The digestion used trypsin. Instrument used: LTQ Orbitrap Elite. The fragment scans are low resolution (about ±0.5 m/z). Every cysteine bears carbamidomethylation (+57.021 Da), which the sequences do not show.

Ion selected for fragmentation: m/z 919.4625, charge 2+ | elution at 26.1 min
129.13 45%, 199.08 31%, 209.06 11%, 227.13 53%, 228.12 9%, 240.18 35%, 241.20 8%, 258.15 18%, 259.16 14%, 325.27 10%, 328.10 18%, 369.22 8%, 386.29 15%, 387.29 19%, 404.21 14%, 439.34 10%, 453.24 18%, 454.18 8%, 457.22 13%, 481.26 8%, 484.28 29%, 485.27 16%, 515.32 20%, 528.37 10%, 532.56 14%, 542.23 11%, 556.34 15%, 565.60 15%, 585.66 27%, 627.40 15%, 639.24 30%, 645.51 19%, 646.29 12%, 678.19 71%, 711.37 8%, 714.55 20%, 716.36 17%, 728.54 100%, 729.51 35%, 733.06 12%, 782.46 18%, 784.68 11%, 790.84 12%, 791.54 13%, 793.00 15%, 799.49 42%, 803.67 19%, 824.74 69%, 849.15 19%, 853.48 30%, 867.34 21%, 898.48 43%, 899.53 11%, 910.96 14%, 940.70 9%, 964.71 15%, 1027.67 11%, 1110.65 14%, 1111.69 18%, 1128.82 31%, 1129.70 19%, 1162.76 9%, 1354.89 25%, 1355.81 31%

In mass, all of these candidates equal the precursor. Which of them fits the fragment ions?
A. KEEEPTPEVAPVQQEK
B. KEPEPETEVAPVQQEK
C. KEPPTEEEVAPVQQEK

B. Matched b and y ions stand at 12 for A, 14 for B and 10 for C.

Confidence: 0.99
Peak assignments: 129.13 [y1-H2O] | 240.18 [b2-H2O] | 258.15 [b2] | 386.29 [y3-H2O] | 387.29 [y3-NH3] | 404.21 [y3] | 484.28 [b4] | 515.32 [y4-NH3] | 532.56 [y4] | 678.19 [y12++] | 711.37 [y6-NH3] | 728.54 [y6] | 729.51 [y6 iso1] | 799.49 [y7] | 898.48 [y8] | 899.53 [y8 iso1] | 940.70 [b8] | 1027.67 [y9] | 1110.65 [b10] | 1111.69 [y10-NH3] | 1128.82 [y10] | 1129.70 [y10 iso1] | 1354.89 [y12]